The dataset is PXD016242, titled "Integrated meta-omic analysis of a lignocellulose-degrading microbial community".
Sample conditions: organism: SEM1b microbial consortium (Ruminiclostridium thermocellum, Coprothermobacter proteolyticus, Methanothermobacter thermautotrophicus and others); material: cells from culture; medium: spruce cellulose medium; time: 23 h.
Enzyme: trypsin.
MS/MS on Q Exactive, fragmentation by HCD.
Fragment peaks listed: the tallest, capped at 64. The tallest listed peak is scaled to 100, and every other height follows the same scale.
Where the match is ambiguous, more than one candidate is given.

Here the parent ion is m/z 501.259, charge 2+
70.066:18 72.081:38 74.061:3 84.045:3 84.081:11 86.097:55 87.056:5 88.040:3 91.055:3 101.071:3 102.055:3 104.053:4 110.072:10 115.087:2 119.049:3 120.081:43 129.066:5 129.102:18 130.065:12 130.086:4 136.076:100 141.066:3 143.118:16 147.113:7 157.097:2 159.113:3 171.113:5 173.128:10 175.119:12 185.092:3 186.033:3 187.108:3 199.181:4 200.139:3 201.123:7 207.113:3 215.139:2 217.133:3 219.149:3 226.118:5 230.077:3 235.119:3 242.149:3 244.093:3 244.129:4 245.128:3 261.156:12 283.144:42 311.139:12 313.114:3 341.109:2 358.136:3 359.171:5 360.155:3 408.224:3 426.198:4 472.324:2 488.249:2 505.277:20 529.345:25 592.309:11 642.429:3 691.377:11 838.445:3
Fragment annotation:
147.113	y(1)
261.156	y(2)
408.224	y(3)
505.277	y(4)
592.309	y(5)
691.377	y(6)
838.445	y(7)
311.139	b(2)
129.102	y(1)-H2O
130.086	y(1)-NH3
244.129	y(2)-NH3
488.249	y(4)-NH3
283.144	a(2)
157.097	int SP-CO
159.113	int VS-CO
185.092	int SP
187.108	int VS
217.133	int PF-CO
245.128	int PF
359.171	int PFN
70.066	immonium P
72.081	immonium V
84.081	immonium K-NH3
87.056	immonium N
120.081	immonium F
136.076	immonium Y
Best hit: YFVSPFNK
Chance of being right: 99%
PTMs: none | Elemental formula: C50H68N10O12 | Calculated mass: 1000.5018 Da | Share of listed intensity explained: 61% | Bond coverage: 7 of 7 | Order taken from the database: none